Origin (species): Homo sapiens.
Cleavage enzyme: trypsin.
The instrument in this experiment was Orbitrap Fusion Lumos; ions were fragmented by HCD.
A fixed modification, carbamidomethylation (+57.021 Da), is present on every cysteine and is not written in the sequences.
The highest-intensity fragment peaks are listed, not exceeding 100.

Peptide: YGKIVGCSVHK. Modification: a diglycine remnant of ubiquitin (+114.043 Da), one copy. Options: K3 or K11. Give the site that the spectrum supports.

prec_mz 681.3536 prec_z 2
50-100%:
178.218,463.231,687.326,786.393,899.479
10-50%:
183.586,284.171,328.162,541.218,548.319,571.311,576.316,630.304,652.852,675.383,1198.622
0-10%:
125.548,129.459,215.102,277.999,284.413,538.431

Site: K3. Peptide: YGK(+114.04)IVGCSVHK. y(6) at 687.326, y(7) at 786.393 and y(8) at 899.479: consistent with K3, not with K11.

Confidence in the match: very high, 99%
Peak annotations:
* 284.171 = y(2)
* 463.231 = b(3)
* 548.319 = a(4)
* 571.311 = y(9)(2+)
* 576.316 = b(4)
* 630.304 = y(5)
* 675.383 = b(5)
* 687.326 = y(6)
* 786.393 = y(7)
* 899.479 = y(8)